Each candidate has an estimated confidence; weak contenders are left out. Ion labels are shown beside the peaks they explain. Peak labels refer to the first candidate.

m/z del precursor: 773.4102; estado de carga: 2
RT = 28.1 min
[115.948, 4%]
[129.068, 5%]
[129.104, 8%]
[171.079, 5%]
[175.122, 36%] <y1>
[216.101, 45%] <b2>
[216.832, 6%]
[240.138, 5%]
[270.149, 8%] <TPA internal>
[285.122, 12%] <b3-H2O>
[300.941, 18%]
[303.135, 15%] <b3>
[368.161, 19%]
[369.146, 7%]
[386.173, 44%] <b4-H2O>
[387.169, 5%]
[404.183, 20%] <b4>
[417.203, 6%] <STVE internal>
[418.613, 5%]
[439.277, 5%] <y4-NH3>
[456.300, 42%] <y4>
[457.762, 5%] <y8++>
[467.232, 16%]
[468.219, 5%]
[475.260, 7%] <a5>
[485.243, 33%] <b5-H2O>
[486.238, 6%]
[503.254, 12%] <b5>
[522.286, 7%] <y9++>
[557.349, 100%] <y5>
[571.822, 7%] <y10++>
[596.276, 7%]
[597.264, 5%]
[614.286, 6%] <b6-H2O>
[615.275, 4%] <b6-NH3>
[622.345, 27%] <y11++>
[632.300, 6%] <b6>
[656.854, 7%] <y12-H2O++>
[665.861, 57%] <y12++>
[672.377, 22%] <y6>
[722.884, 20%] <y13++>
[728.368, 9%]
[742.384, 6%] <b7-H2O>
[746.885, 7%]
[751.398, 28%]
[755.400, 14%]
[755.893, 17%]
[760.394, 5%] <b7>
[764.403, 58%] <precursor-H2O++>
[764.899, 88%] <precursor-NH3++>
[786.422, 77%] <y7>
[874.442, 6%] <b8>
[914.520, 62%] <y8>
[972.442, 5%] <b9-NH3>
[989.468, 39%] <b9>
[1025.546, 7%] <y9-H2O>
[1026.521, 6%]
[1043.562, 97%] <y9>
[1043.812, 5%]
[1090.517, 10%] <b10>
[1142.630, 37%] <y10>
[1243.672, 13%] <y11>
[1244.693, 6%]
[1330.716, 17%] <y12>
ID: TNSTVEKNDTPAIR
Estimated confidence: 99%
Not ruled out: nothing close
Mods: none
Chemical formula: C63H108N20O25
Theoretical neutral mass: 1544.7794 Da
Intensity explained: 83%
From protein: Large ribosomal subunit protein uL30 (rpmD, A0A1D2L5G8)
Observed mass: 1544.806 Da
Order not shown by the fragments: P11-I13

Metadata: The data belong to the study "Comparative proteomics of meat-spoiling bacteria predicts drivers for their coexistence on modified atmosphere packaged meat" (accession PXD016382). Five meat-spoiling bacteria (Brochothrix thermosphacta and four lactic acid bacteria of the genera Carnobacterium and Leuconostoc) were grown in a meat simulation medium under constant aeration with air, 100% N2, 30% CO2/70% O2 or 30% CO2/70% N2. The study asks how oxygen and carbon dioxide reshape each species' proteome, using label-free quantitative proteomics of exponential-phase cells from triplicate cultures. Recorded for this sample: material: bacterial cells; medium: meat simulation medium; time: exponential growth phase. The peptides result from digestion with trypsin. Instrument: Q Exactive HF-X; fragmentation: HCD.